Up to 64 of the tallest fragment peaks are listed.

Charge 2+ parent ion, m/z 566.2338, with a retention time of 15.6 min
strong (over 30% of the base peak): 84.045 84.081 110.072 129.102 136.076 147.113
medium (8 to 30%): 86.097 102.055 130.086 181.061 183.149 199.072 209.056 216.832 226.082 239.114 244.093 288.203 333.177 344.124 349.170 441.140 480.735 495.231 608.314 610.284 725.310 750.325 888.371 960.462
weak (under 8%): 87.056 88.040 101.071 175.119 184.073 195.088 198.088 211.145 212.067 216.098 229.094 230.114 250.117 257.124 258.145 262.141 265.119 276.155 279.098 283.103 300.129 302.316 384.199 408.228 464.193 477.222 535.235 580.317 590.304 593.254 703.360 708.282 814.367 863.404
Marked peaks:
- 147.113: y1
- 276.155: y2
- 333.177: y3
- 610.284: y5
- 725.310: y6
- 888.371: y7
- 244.093: b2
- 129.102: y1-H2O
- 130.086: y1-NH3
- 258.145: y2-H2O
- 593.254: y5-NH3
- 708.282: y6-NH3
- 226.082: b2-H2O
- 102.055: a1
- 216.098: a2
- 84.045: immonium E-H2O
- 84.081: immonium K-NH3
- 87.056: immonium N
- 88.040: immonium D
- 136.076: immonium Y
First choice: ENYDNYGEK (prob. 0.99)
Modified residues: none; Calculated mass: 1130.4516 Da; Mass error: +1.2 ppm; Intensity explained: 53%; Order not shown by the fragments: E1-N2, N5-Y6
Likely co-fragmented peptide: HTQQIKPLSQADSDK (3+, m/z 565.96): b2 239.114, y2 262.141, y3 349.170, b4 495.231, y5 535.235, b5 608.314, y7 750.325, y9 960.462

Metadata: The sample was sourced from Giardia duodenalis assemblage B. The sample: strain: WBC6; material: trophozoites; genotype: wild type (untransfected); medium: modified TYI-S-33. Protease used: trypsin. The mass spectrometer used was Q Exactive HF, with HCD as the fragmentation method.